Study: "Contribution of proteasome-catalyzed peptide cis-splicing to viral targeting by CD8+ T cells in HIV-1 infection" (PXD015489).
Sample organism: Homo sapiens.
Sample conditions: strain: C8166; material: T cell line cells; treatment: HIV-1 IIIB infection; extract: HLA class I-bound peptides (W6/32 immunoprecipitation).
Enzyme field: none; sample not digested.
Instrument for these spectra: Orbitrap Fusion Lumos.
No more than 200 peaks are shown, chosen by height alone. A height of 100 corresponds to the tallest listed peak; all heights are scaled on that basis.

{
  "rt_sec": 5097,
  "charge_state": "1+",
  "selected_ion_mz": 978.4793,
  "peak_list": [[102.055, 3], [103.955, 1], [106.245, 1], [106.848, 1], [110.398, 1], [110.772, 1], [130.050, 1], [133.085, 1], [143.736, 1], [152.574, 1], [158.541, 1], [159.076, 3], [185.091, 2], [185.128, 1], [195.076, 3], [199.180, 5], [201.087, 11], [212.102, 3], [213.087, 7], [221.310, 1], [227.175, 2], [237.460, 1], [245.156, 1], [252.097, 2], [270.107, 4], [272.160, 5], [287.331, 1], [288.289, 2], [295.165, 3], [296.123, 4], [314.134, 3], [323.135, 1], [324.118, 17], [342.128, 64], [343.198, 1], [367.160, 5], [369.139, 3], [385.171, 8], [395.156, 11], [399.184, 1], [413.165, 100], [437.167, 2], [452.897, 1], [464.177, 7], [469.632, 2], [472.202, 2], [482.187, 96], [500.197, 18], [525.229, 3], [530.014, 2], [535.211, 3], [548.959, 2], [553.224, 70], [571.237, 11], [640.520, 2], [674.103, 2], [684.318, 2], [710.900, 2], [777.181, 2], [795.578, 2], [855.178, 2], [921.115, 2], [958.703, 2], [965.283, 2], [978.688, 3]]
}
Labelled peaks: b4 413.165 | b5-H2O 482.187 | b6-H2O 553.224 | b3 342.128 | b5 500.197 | int EA 201.087 | b4-H2O 395.156 | b6 571.237 | a4 385.171 | b2 213.087 | int SAL 272.160 | int LL-CO 199.180 | immonium E 102.055 | y2 295.165 | a3 314.134 | int AS 159.076 | a2 185.091 | a5 472.202 | b7 684.318 | int LL 227.175 | int ASAL 343.198 | int AL 185.128
First choice: (pyro)-QTEASALLY (0.99)
PTMs: cyclisation to pyroglutamate on the N-terminus; Formula: C44H67N9O16; Calculated mass: 977.4706 Da; Precursor error: +1.5 ppm; Explained intensity: 81%; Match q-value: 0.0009; Source protein: Dedicator of cytokinesis protein 10 (DOCK10, Q96BY6)